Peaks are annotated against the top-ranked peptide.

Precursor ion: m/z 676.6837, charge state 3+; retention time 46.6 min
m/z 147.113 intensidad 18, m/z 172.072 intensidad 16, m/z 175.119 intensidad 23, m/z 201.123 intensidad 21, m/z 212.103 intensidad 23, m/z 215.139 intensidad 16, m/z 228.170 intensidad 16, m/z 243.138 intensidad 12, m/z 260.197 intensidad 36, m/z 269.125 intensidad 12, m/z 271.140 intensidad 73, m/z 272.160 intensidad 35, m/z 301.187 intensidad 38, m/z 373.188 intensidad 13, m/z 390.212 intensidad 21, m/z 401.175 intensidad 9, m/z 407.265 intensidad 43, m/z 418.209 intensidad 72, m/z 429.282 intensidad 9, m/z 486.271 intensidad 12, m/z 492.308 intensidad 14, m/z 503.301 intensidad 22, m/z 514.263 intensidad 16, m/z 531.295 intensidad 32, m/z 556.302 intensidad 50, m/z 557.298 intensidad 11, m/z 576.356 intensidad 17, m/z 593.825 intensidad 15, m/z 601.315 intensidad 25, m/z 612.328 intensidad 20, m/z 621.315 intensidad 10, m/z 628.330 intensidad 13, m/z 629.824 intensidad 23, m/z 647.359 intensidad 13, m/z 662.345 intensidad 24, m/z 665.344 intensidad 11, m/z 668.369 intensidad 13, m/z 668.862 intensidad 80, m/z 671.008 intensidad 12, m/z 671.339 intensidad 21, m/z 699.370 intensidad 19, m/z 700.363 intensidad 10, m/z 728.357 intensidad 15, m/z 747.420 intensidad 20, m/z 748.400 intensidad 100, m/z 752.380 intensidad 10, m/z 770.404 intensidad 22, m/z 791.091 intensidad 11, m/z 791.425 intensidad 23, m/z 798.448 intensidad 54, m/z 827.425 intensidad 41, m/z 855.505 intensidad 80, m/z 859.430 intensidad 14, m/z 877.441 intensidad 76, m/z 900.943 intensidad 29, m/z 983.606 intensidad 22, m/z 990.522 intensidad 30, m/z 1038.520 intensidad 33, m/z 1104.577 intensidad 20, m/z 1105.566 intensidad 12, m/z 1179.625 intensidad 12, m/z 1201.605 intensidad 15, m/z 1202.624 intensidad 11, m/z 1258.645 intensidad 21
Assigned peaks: y1 147.113 | y3 301.187 | y4 429.282 | y5 576.356 | y7 748.400 | y8 877.441 | y9 990.522 | y10 1104.577 | y11^2 601.315 | y12 1258.645 | y12^2 629.824 | y13^2 665.344 | y18^2 900.943 | b2 228.170 | b6 628.330 | b7 699.370 | b8 770.404 | b9 827.425 | b11 1038.520 | y8-H2O 859.430 | y12-NH3^2 621.315 | parent-NH3^3 671.008 | int GPN 269.125 | parent-NH3^3 isotope 671.339
Peptide call: VKGDLDAAGPNLEGDFKGPK
Conf.: secure, 99%
Chemical formula: C89H142N24O30
Theoretical neutral mass: 2027.0324 Da
Mass error: -1.5 ppm
Bonds covered: 13 of 19
Protein: AHNAK nucleoprotein (Ahnak, E9Q616)
Protein positions: 3157-3176
Order not shown by the fragments: V1-K2, G3-D6, G14-D15, G18-P19

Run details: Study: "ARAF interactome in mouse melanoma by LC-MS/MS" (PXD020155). Species: Mus musculus. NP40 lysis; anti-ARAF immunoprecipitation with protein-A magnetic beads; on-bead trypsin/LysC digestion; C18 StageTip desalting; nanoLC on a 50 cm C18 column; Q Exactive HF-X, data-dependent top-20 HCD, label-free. Conditions of this sample: strain: NRAS-mutated mouse melanoma cells; material: cultured melanoma cells; medium: HAM F-12 with 10% fetal bovine serum; extract: anti-ARAF immunoprecipitation, on-bead tryptic digest. The peptides result from digestion with trypsin. Setup: Q Exactive HF-X, HCD.